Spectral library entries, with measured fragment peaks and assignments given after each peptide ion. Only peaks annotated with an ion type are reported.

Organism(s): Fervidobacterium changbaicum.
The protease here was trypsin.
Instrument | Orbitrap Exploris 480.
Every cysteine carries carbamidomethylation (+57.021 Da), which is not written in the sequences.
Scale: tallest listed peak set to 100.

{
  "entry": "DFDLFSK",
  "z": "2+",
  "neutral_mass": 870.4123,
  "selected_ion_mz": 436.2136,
  "peakList": [[120.080, 50, "imm(F)"], [129.102, 13, "y_1-H2O"], [130.086, 8, "y_1-NH3"], [147.112, 13, "y_1"], [201.122, 8, "internal-DL-CO"], [216.133, 6, "y_2-H2O"], [229.118, 11, "internal-DL"], [234.144, 33, "y_2"], [235.107, 100, "a_2"], [263.101, 11, "b_2"], [376.185, 6, "internal-FDL"], [381.214, 18, "y_3"], [494.296, 13, "y_4"], [591.312, 5, "y_5-H2O"], [609.322, 28, "y_5"]]
}
Reliability: firm, 99%

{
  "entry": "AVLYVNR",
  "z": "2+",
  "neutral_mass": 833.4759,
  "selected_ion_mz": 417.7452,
  "peakList": [[136.075, 44, "imm(Y)"], [143.118, 100, "a_2"], [158.093, 6, "y_1-NH3"], [171.112, 42, "b_2"], [175.119, 35, "y_1"], [185.165, 7, "internal-VL-CO"], [213.160, 4, "internal-VL"], [249.160, 17, "internal-LY-CO"], [271.150, 3, "y_2-H2O"], [272.135, 10, "y_2-NH3"], [277.156, 10, "internal-LY"], [284.196, 5, "b_3"], [289.161, 8, "y_2"], [371.205, 6, "y_3-NH3"], [388.230, 39, "y_3"], [534.267, 4, "y_4-NH3"], [551.293, 57, "y_4"], [664.376, 83, "y_5"]]
}
Reliability: firm, 98%

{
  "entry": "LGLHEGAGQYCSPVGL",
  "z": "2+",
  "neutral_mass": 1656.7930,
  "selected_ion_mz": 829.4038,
  "peakList": [[132.102, 6, "y_1"], [133.043, 18, "imm(C(cam))"], [136.076, 64, "imm(Y)"], [143.118, 8, "a_2"], [157.096, 11, "internal-VG"], [169.134, 100, "internal-PV-CO"], [185.092, 21, "internal-SP"], [189.124, 9, "y_2"], [197.128, 74, "internal-PV"], [254.150, 22, "internal-PVG"], [284.161, 12, "internal-SPV"], [288.192, 12, "y_3"], [341.184, 5, "internal-SPVG"], [385.245, 89, "y_4"], [393.261, 7, "a_4"], [421.257, 11, "b_4"], [432.221, 12, "b_9^2+"], [472.277, 27, "y_5"], [513.756, 11, "b_10^2+"], [550.300, 18, "b_5"], [607.327, 10, "b_6"], [628.282, 6, "b_12-H2O^2+"], [628.777, 7, "b_12-NH3^2+"], [650.363, 6, "a_7"], [678.361, 22, "b_7"], [735.380, 15, "b_8"], [835.442, 6, "a_9"], [863.437, 70, "b_9"], [1009.488, 7, "b_10-NH3"], [1026.500, 49, "b_10"], [1186.528, 32, "b_11"], [1255.553, 43, "b_12-H2O"], [1273.563, 55, "b_12"]]
}
Reliability: firm, 99%

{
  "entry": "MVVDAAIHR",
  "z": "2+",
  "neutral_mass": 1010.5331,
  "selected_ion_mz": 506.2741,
  "peakList": [[175.120, 18, "y_1"], [203.122, 100, "a_2"], [231.116, 33, "b_2"], [567.336, 26, "y_5"], [682.362, 41, "y_6"], [781.428, 56, "y_7"]]
}
Reliability: firm, 99%